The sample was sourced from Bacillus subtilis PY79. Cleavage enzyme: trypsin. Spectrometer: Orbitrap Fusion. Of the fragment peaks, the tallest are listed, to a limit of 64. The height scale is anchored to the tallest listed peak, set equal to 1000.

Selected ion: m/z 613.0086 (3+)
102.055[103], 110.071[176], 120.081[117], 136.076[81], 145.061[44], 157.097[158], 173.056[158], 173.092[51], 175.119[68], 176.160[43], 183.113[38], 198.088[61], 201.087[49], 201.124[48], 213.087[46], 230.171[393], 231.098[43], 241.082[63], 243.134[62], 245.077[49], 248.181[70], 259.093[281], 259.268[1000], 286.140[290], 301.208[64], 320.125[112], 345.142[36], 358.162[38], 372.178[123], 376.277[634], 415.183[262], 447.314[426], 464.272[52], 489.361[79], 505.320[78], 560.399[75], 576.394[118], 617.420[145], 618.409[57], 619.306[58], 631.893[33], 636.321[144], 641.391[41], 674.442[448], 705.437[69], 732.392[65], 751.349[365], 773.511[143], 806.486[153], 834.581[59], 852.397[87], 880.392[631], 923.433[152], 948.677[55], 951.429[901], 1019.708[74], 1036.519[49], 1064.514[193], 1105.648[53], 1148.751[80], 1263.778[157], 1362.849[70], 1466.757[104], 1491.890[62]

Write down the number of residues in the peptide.
Peptide length = 14 residues.

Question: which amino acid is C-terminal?
Residue: lysine (K).

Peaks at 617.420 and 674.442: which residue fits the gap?
Gap: 57.022 | Match: glycine (G) | Residue mass: 57.021

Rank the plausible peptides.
{"(tmt)-AYGDDEAIVGGIAK(tmt)": "near certain, 99%"}

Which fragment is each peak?
102.06 -> imm. E, 136.08 -> imm. Y, 145.06 -> internal-GD-CO, 157.10 -> internal-VG, 173.06 -> internal-GD, 173.09 -> internal-EA-CO, 201.09 -> internal-EA, 230.17 -> tag ion, 245.08 -> internal-DE, 301.21 -> b1, 376.28 -> y1, 447.31 -> y2, 464.27 -> b2, 560.40 -> y3, 617.42 -> y4, 636.32 -> b4, 674.44 -> y5, 751.35 -> b5, 773.51 -> y6, 852.40 -> a6, 880.39 -> b6, 923.43 -> a7, 951.43 -> b7, 1036.52 -> a8, 1064.51 -> b8

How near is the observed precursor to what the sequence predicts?
A theoretical m/z of 613.0084 puts the error at +0.3 ppm.

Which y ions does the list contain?
y1, y2, y3, y4, y5 and y6.

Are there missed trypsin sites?
It has none.